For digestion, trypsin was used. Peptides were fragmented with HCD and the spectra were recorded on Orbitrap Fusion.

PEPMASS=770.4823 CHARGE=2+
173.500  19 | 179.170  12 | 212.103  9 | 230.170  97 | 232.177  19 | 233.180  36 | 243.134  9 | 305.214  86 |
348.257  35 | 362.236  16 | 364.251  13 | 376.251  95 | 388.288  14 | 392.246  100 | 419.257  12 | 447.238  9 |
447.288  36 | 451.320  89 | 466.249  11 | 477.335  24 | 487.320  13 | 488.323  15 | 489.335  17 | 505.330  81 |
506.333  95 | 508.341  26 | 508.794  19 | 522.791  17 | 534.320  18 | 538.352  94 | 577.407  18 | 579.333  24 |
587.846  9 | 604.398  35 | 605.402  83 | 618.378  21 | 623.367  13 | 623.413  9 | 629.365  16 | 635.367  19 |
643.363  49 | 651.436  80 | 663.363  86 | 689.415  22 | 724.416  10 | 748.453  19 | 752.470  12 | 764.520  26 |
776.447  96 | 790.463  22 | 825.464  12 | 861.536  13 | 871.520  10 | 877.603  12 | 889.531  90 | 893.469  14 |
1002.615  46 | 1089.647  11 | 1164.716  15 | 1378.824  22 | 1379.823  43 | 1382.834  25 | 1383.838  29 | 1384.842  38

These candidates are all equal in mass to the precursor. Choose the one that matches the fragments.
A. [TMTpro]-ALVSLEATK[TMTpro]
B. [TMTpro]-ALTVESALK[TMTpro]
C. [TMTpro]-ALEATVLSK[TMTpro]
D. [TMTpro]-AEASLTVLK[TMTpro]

Candidate C: [TMTpro]-ALEATVLSK[TMTpro].

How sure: confident, 99%
Assignments: {"305.214": "intact tag", "348.257": "a1", "376.251": "b1", "451.320": "y1", "489.335": "b2", "538.352": "y2", "618.378": "b3", "651.436": "y3", "689.415": "b4", "790.463": "b5", "861.536": "a6", "871.520": "b6-H2O", "889.531": "b6", "1002.615": "b7", "1089.647": "b8", "1164.716": "y8"}